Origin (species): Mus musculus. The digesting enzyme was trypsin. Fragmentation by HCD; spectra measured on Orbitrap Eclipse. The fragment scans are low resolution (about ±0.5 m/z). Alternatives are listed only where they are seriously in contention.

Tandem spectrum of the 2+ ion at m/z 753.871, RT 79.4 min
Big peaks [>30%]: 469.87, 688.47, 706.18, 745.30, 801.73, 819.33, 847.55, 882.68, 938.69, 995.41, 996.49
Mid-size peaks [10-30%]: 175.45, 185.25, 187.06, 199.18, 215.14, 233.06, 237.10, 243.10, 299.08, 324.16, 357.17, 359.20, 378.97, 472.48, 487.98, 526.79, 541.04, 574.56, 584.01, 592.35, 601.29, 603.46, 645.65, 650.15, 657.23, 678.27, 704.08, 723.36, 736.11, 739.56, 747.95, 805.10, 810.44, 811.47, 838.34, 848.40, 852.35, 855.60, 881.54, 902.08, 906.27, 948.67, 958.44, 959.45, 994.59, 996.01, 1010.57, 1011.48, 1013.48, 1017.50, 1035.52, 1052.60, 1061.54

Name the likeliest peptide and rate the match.
[-17.0265]-QPDMNHLSELALR, probability 0.99

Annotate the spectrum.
{"324.16": "b3+", "359.20": "y3+", "469.87": "y8++", "472.48": "y4+", "592.35": "y10++", "601.29": "y5+", "650.15": "y11++", "688.47": "y6+", "706.18": "b6+", "745.30": "prec-H2O++", "801.73": "y7+", "819.33": "b7+", "906.27": "b8+", "938.69": "y8+", "1017.50": "b9-H2O+", "1035.52": "b9+", "1052.60": "y9+"}

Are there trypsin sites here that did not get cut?
None.

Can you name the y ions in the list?
y3, y4, y5, y6, y7, y8, y9, y10 and y11.

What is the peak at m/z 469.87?
The peak at m/z 469.87 is the ion y8++, which here means the last 8 residues (HLSELALR), charge 2+.